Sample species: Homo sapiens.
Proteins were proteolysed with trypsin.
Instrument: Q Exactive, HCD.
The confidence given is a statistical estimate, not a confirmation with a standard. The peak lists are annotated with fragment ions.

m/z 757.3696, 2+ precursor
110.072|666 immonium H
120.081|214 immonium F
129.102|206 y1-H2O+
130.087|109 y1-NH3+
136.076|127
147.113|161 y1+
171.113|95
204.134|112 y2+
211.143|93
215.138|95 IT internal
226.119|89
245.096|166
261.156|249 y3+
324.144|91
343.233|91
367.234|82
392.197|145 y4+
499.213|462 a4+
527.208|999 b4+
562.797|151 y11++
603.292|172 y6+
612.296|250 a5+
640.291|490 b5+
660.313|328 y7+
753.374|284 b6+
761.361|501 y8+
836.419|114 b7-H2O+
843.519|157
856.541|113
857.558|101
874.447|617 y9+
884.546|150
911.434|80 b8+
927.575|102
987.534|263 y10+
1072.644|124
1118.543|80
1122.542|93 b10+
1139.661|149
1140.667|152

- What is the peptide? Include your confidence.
  [Gln->pyro-Glu]-QMFHIITGPNMGGK
ID confidence: 99%